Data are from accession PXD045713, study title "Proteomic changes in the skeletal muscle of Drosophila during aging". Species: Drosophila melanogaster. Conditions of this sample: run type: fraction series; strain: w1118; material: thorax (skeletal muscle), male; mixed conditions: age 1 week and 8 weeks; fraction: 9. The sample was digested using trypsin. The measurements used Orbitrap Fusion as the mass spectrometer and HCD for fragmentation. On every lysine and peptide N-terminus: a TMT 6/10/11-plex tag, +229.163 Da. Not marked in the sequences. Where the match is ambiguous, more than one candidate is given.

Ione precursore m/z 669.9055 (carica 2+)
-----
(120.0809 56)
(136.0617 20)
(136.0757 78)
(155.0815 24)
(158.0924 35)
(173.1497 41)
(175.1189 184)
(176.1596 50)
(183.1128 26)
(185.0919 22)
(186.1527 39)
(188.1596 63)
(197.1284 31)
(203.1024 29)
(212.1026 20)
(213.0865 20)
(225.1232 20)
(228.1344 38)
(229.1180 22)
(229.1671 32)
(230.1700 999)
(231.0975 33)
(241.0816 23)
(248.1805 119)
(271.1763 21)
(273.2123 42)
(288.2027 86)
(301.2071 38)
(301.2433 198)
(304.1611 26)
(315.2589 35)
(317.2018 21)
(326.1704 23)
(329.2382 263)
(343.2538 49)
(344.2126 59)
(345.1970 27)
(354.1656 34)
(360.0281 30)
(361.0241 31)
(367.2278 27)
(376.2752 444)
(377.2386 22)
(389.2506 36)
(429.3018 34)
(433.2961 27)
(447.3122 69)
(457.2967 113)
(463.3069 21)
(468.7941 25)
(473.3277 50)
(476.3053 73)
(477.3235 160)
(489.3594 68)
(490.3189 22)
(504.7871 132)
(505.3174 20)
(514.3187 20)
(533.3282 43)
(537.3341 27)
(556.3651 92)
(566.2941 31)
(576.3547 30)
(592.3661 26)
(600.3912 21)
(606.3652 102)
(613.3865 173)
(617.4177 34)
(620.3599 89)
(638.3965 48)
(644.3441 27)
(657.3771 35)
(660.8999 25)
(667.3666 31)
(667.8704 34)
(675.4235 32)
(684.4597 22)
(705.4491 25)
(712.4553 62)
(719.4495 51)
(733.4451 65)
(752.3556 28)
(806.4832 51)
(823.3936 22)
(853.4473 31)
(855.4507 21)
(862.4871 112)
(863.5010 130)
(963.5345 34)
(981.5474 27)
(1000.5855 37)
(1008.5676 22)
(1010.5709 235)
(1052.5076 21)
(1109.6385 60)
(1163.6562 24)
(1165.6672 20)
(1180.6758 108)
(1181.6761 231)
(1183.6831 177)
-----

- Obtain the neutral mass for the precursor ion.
  1337.796 Da = 2 × (m/z − 1.00728).

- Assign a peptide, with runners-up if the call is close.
  VFGSLETK (confidence 99%)

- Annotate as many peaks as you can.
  [(120.08, "immonium F"), (230.17, "tag ion"), (301.24, "a1"), (329.24, "b1"), (376.28, "y1"), (476.31, "b2"), (477.32, "y2"), (533.33, "b3"), (592.37, "a4"), (606.37, "y3"), (620.36, "b4"), (660.90, "parent-H2O++"), (705.45, "a5"), (719.45, "y4"), (733.45, "b5"), (806.48, "y5"), (862.49, "b6"), (863.50, "y6"), (963.53, "b7"), (1010.57, "y7")]

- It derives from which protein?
  Voltage-dependent anion-selective channel (porin, Q94920), residues 53 to 60.

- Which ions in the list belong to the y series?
  y1, y2, y3, y4, y5, y6 and y7.

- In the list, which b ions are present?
  b1, b2, b3, b4, b5, b6 and b7.